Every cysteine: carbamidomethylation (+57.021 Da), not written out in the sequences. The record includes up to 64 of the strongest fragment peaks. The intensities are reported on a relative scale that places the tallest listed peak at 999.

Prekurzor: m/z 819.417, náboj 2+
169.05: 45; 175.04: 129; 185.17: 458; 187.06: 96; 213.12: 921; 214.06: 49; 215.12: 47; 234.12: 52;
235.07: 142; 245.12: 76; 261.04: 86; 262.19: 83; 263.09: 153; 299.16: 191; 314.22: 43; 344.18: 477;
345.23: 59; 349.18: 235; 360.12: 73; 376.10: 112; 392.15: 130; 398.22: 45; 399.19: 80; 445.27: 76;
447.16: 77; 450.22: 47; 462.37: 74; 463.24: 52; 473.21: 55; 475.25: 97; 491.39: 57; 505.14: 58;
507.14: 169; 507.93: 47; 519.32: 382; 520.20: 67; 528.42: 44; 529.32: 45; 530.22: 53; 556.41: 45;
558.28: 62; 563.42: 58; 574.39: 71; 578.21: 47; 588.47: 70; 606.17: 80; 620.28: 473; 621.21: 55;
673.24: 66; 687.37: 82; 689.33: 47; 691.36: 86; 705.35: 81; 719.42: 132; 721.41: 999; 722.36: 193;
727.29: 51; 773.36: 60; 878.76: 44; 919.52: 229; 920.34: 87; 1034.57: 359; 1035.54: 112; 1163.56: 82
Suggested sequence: VLMMEDVVTTGLSSR
P(correct): 99%
Also possible: none
Modified residues: none | Formula: C68H120N18O24S2 | Matched intensity: 67% | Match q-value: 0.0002 | From protein: Orotate phosphoribosyltransferase (pyrE, A0A7Y7QY88) | Precursor neutral mass: 1636.819 Da | Order not fixed by the main ion series: V1-L2
Fragment matches:
169.05: 45 unknown; 175.04: 129 y1; 185.17: 458 a2; 187.06: 96 unknown; 213.12: 921 b2; 214.06: 49 unknown; 215.12: 47 unknown; 234.12: 52 unknown;
235.07: 142 unknown; 245.12: 76 y2-NH3; 261.04: 86 unknown; 262.19: 83 y2; 263.09: 153 unknown; 299.16: 191 unknown; 314.22: 43 unknown; 344.18: 477 b3;
345.23: 59 unknown; 349.18: 235 y3; 360.12: 73 unknown; 376.10: 112 unknown; 392.15: 130 unknown; 398.22: 45 unknown; 399.19: 80 unknown; 445.27: 76 y4-NH3;
447.16: 77 a4; 450.22: 47 unknown; 462.37: 74 y4; 463.24: 52 unknown; 473.21: 55 unknown; 475.25: 97 b4; 491.39: 57 unknown; 505.14: 58 unknown;
507.14: 169 unknown; 507.93: 47 unknown; 519.32: 382 y5; 520.20: 67 y5 13C; 528.42: 44 unknown; 529.32: 45 unknown; 530.22: 53 unknown; 556.41: 45 unknown;
558.28: 62 unknown; 563.42: 58 unknown; 574.39: 71 unknown; 578.21: 47 unknown; 588.47: 70 unknown; 606.17: 80 unknown; 620.28: 473 y6; 621.21: 55 y6 13C;
673.24: 66 unknown; 687.37: 82 unknown; 689.33: 47 unknown; 691.36: 86 a6; 705.35: 81 unknown; 719.42: 132 b6; 721.41: 999 y7; 722.36: 193 y7 13C;
727.29: 51 unknown; 773.36: 60 unknown; 878.76: 44 unknown; 919.52: 229 y9; 920.34: 87 y9 13C; 1034.57: 359 y10; 1035.54: 112 y10 13C; 1163.56: 82 y11

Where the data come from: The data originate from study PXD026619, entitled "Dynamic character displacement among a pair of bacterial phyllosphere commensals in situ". The study's record names Rhizobium sp. Leaf68 and Sphingomonas sp. Leaf257. enzyme=trypsin. Instrument and fragmentation method: Orbitrap Fusion, HCD. Fragment m/z values are accurate only to about 0.5.